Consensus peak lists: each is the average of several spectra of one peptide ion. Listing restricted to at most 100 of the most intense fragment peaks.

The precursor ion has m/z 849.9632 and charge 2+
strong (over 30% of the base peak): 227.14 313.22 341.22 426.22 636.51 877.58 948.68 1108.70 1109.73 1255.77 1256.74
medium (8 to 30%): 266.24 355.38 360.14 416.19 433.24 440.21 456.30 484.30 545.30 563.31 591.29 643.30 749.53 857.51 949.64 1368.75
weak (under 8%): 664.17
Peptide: GTGDLFC[+57.0215]AQLISGLL[+6.0201]K - 99%
Molecular formula: C69[13C]6H125N19O23S | Calculated monoisotopic mass: 1697.9118 Da | Cleavages seen: 8 of 15 | Protein's organism: Escherichia coli | Stretches of unproven order: G1-D4, I11-L14, L15-K16
Matched peaks:
266.24,y2
313.22,b4-H2O
416.19,a5
426.22,b5-H2O
563.31,a6
591.29,b6
636.51,y6
749.53,y7
877.58,y8
948.68,y9
949.64,y9 isotope
1108.70,y10
1109.73,y10 isotope
1255.77,y11
1256.74,y11 isotope
1368.75,y12

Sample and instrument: Taxon: Escherichia coli. How were the ions fragmented? By HCD. Low-resolution MS/MS; allow 0.5 m/z on fragment masses.